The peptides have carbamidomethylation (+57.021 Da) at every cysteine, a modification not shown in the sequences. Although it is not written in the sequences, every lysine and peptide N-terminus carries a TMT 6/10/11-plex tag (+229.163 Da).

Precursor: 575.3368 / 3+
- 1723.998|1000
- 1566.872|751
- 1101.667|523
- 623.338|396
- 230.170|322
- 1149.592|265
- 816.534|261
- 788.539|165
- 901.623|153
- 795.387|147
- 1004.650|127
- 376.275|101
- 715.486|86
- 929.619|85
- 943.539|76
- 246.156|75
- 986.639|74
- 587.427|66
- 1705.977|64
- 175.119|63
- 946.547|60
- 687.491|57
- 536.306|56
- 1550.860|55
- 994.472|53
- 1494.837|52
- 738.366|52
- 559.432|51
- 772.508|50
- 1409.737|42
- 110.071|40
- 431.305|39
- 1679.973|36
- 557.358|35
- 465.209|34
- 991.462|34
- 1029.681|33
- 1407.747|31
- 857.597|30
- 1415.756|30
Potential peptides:
1. KQTIGN[+0.9840]SCK | 99%
Elemental formula: C65[13C]12H133N16[15N]3O22S; Calculated monoisotopic mass: 1722.9907 Da; Error: -1.2 ppm; Matched intensity: 63%; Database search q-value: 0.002; Source protein: Eukaryotic translation initiation factor 5 (EIF5, P55010); Protein positions: 115-123; Precursor neutral mass: 1722.989 Da; Residues the ladder does not order: none
Peak labels: 230.170: cleaved tag | 376.275: y1 | 536.306: y2 | 559.432: a1 | 587.427: b1 | 623.338: y3 | 687.491: a2 | 715.486: b2 | 738.366: y4 | 788.539: a3 | 795.387: y5 | 816.534: b3 | 901.623: a4 | 929.619: b4 | 986.639: b5 | 1101.667: b6 | 1723.998: precursor

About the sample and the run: Species sampled: Homo sapiens. Sample conditions: material: esophageal biopsy; multiplexed: Barrett's esophagus, paired adjacent normal and non-Barrett's control biopsies. The protease here was trypsin. Instrument = Q Exactive HF-X. The peak lists were processed by MaxQuant, which moves fragments of known charge to their 1+ m/z.